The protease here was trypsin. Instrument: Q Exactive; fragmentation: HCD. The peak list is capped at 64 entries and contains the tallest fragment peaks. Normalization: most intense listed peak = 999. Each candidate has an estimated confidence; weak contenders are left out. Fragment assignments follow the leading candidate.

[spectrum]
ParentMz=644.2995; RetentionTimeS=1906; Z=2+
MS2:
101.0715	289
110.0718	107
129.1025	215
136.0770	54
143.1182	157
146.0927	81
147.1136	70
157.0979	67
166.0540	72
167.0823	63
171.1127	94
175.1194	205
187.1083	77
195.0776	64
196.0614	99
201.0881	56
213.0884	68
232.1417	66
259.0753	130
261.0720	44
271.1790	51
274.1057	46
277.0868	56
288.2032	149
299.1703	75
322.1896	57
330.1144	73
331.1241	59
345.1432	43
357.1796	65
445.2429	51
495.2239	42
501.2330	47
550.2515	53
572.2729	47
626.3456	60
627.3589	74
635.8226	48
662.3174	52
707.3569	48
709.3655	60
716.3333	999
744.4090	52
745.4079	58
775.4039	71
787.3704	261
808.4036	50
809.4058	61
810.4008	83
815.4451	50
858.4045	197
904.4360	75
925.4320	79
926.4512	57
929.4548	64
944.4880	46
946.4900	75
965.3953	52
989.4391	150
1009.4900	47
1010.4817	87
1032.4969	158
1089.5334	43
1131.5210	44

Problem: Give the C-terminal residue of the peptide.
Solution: Arginine [R].

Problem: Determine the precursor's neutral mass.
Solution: 1286.584 Da, where the mass equals 2 times (m/z − 1.00728).

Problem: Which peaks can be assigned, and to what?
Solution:
- y1+, 175.1194
- y2+, 232.1417
- y8+, 716.3333
- y9+, 787.3704
- y10+, 858.4045
- y11+, 929.4548
- y13+, 1131.5210
- b2+, 157.0979
- b6+, 501.2330
- b7+, 572.2729
- a2+, 129.1025
- int(SDA), 274.1057
- int(SGGE), 331.1241
- int(SDAA), 345.1432

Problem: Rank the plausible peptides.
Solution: GVSDAAAPGSGGEGR, confident, 99%

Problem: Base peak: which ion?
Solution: m/z 716.3333 is y8+: the last 8 residues (PGSGGEGR), charge 1+.

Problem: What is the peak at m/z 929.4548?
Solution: The ion observed at m/z 929.4548 is y11+. It represents the last 11 residues (AAAPGSGGEGR), charge 1+.